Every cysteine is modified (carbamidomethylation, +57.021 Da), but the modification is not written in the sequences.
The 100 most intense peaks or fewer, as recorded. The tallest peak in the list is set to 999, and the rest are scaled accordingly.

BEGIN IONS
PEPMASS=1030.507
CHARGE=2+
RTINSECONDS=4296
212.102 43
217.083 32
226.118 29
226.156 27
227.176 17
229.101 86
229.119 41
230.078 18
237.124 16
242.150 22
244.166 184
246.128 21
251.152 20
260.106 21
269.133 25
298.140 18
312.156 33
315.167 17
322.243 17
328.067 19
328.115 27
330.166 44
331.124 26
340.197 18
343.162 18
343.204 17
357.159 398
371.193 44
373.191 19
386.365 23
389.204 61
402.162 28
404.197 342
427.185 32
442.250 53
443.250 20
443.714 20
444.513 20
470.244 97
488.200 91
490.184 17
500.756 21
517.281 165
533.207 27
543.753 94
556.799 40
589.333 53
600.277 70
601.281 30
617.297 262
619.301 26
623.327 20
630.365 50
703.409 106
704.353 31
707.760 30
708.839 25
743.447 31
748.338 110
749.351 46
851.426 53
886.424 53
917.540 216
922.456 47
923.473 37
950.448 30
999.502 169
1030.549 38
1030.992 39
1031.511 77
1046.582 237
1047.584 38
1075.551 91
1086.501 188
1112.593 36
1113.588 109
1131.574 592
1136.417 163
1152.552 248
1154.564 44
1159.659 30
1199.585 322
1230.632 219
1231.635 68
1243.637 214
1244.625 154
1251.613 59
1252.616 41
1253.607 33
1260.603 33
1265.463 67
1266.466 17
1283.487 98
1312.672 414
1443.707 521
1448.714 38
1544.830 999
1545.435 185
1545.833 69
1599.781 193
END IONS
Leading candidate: AEPNKDFFHIIMPMQIE
Probability: 90%
Other contenders: -
Modified residues: none; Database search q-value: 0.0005; Protein: Beta sliding clamp (dnaN, A0A0B7GV75); Residues the ladder does not order: A1-P3, N4-H9, P13-M14, Q15-E17
Identified fragments: b3 298.140 | int(PNK) 340.197 | int(PMQ) 357.159 | y3-H2O 371.193 | int(MQI) 373.191 | y3 389.204 | int(PMQI) 470.244 | int(MPMQ) 488.200 | b9^2 543.753 | y5 617.297 | y6 748.338 | b9 1086.501 | b10 1199.585 | b11 1312.672 | b12 1443.707
Probably co-isolated: ADSGAMGGSGSEEFMVESEVGDDTLILCPK [z=3] - y2 244.166 | b4 331.124 | b5 402.162 | y3 404.197 | y4 517.281 | b6 533.207 | y5 630.365 | y6 743.447 | y10 1131.574 | b13 1136.417 | b14 1283.487

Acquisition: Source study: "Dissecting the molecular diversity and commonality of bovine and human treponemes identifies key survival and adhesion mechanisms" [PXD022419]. Recorded for this sample: organism: Treponema phagedenis; material: cell pellet. The peptides result from digestion with trypsin. MS instrument: Q Exactive.